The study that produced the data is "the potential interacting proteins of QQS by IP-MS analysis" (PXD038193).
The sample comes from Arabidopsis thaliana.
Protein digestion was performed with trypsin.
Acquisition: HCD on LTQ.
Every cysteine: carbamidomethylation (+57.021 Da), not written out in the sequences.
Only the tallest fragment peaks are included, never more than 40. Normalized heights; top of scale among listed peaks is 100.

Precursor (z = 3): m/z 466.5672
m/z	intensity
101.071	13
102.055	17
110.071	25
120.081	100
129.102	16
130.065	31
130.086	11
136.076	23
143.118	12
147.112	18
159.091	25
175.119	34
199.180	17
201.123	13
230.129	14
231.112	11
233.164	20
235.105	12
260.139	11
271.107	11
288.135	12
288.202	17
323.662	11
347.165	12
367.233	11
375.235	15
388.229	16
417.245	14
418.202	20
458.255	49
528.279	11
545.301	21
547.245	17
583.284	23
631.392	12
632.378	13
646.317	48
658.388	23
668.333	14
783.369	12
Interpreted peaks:
ion	m/z
y1 +R	175.119
y3 +GD	347.165
y4 +A	418.202
y5 +E	547.245
y6 +V	646.317
y6++	323.662
imm. E	102.055
imm. H	110.071
Likeliest peptide: LEMHIGAVEAGDR
Probability: 0.90
Next best: n/a
Chemical formula: C58H96N18O20S; Error: +2.1 ppm; Intensity explained: 23%; Cleavages seen: 5 of 12; Precursor neutral mass: 1396.680 Da